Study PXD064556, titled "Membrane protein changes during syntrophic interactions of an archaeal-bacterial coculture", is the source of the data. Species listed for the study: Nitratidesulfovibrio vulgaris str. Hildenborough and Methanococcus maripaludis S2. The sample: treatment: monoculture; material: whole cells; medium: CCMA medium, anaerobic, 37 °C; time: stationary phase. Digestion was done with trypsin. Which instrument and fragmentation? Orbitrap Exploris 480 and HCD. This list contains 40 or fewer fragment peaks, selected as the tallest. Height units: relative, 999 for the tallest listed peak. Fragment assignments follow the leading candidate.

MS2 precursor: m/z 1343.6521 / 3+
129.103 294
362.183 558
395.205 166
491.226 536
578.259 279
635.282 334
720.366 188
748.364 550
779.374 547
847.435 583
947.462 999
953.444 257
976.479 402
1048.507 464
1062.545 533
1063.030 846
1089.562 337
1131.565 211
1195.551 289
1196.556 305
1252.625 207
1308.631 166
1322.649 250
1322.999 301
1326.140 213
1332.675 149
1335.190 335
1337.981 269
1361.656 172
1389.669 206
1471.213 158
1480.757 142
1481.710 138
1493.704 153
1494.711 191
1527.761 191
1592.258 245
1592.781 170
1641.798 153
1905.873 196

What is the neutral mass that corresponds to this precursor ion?
The expression (m/z − 1.00728) × 3 evaluates to 4027.934 Da.

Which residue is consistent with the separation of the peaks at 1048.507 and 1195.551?
Here the gap is 147.044, a match for methionine (M) with oxidation with its residue mass of 147.035.

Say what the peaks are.
| m/z | ion |
|---|---|
| 362.183 | b3 |
| 395.205 | y3 |
| 491.226 | b4 |
| 578.259 | b5 |
| 635.282 | b6 |
| 720.366 | a7 |
| 748.364 | b7 |
| 779.374 | y7 |
| 847.435 | b8 |
| 947.462 | y9 |
| 953.444 | y17++ |
| 976.479 | b9 |
| 1048.507 | y10 |
| 1062.545 | b19++ |
| 1089.562 | b10 |
| 1195.551 | y11 |
| 1196.556 | y11 isotope |
| 1252.625 | b11 |
| 1308.631 | y12 |
| 1322.649 | y24-H2O++ |
| 1337.981 | prec-NH3+++ |
| 1361.656 | y13-H2O |
| 1493.704 | y14 |
| 1494.711 | y14 isotope |
| 1905.873 | y17 |

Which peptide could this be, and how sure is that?
1) (pyro)-QLHESGLVELYDLSAKLEDPEWNALM(ox)TPAPSAEYGR (firm)

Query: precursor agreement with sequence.
The error is +4.8 ppm relative to the theoretical m/z of 1343.6456.

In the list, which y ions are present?
y3, y7, y9, y10, y11, y12, y14 and y17.

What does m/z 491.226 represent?
The ion observed at m/z 491.226 is b4. It represents the first 4 residues (QLHE), charge 1+.

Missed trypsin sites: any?
The missed-cleavage count is 1, with no cut after K16.